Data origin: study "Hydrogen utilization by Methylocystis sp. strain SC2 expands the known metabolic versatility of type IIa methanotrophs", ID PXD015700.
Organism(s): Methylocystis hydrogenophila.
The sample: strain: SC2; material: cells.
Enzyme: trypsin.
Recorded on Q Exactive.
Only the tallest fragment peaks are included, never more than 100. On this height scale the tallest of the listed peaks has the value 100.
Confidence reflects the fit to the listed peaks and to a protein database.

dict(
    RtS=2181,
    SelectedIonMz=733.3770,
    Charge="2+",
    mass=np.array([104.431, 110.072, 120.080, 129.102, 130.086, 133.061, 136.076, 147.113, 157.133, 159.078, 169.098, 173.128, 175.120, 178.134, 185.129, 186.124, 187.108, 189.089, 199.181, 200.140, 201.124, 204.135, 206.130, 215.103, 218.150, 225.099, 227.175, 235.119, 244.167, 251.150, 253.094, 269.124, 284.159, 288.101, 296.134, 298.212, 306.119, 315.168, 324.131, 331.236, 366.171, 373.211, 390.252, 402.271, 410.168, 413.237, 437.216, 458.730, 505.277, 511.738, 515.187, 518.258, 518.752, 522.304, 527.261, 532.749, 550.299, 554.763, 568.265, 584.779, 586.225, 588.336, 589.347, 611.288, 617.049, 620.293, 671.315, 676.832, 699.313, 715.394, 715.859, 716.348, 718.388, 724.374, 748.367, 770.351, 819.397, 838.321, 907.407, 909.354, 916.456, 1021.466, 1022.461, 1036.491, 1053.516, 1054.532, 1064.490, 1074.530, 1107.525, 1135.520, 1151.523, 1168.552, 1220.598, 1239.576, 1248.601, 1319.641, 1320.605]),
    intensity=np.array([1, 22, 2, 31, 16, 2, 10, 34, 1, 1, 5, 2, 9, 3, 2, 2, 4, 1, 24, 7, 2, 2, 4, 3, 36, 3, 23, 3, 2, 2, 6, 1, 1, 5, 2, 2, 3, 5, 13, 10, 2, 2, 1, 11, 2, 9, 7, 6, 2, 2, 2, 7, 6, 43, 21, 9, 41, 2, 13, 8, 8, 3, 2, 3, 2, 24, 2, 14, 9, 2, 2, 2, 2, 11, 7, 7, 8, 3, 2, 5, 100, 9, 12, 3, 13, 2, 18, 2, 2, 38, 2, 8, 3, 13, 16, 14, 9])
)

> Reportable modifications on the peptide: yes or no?
Yes, the following: carbamidomethylation on C8.

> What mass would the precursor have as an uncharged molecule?
1464.739 Da; that is (m/z − 1.00728) times 2.

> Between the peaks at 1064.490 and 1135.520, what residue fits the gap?
Observed difference: 71.030. Matching residue: alanine (A). Residue mass: 71.037.

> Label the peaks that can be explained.
147.113 (y1+); 218.150 (y2+); 331.236 (y3+); 402.271 (y4+); 588.336 (y6+); 748.367 (y7+); 819.397 (y8+); 916.456 (y9+); 458.730 (y9++); 1053.516 (y10+); 527.261 (y10++); 1168.552 (y11+); 584.779 (y11++); 1239.576 (y12+); 620.293 (y12++); 676.832 (y13++); 227.175 (b2+); 298.212 (b3+); 413.237 (b4+); 550.299 (b5+); 718.388 (b7+); 1064.490 (b10+); 532.749 (b10++); 1135.520 (b11+); 568.265 (b11++); 1248.601 (b12+); 1319.641 (b13+); 129.102 (y1-H2O+); 130.086 (y1-NH3+); 200.140 (y2-H2O+); 201.124 (y2-NH3+); 366.171 (y7-NH3++); 1036.491 (y10-NH3+); 518.258 (y10-H2O++); 518.752 (y10-NH3++); 1151.523 (y11-NH3+); 611.288 (y12-H2O++); 199.181 (a2+); 522.304 (a5+); 1107.525 (a11+); 724.374 (precursor-H2O++); 157.133 (LA-CO internal); 169.098 (PA internal); 185.129 (LA internal); 225.099 (DH-CO internal); 235.119 (HP internal); 253.094 (DH internal); 324.131 (ADH internal); 437.216 (LADH internal); 586.225 (PAC[+57.0215]GEA internal); 110.072 (imm(H))

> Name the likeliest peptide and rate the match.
{"LLADHPAC[+57.0215]GEALAK": "very strong, 99%"}

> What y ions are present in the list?
y1, y2, y3, y4, y6, y7, y8, y9, y10, y11, y12 and y13.

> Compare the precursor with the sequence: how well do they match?
Theoretical m/z 733.3770; mass error 0.0 ppm.

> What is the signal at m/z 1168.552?
m/z 1168.552 is due to y11+, that is, the last 11 residues (DHPACGEALAK), charge 1+.